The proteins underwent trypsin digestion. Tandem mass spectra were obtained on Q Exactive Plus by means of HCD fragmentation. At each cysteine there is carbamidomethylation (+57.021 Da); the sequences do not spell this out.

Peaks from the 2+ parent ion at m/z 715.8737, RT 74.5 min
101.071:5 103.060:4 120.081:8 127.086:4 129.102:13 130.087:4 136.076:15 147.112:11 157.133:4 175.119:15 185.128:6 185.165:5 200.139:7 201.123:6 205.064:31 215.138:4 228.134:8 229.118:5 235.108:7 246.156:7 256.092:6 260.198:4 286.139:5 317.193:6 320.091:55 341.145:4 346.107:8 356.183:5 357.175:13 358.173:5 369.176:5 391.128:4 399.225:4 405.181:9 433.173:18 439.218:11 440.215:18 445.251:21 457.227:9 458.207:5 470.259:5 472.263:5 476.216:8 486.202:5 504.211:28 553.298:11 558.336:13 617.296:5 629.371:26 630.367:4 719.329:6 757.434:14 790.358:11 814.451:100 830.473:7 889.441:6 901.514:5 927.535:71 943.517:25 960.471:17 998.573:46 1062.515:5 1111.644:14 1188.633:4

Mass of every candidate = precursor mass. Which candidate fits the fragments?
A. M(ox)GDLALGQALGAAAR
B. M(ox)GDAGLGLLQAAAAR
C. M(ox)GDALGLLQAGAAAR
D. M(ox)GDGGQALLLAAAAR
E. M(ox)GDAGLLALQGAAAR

Answer: A, M(ox)GDLALGQALGAAAR.

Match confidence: 99%
Peak assignments: 101.071 -> imm Q, 157.133 -> int LA-28, 175.119 -> y1, 185.128 -> int LA, 201.123 -> int DL-28, 205.064 -> b2, 229.118 -> int DL, 246.156 -> y2, 256.092 -> b3-64, 286.139 -> int GDL, 317.193 -> y3, 320.091 -> b3, 369.176 -> b4-64, 405.181 -> a4, 433.173 -> b4, 440.215 -> b5-64, 445.251 -> y5, 476.216 -> a5, 486.202 -> b5-18, 504.211 -> b5, 553.298 -> b6-64, 558.336 -> y6, 617.296 -> b6, 629.371 -> y7, 757.434 -> y8, 814.451 -> y9, 927.535 -> y10, 998.573 -> y11
Further peaks fit a co-eluting peptide: ADIGIAVADATDAAR (2+), giving 357.175 -> b4, 470.259 -> b5, 719.329 -> y7, 889.441 -> y9, 960.471 -> y10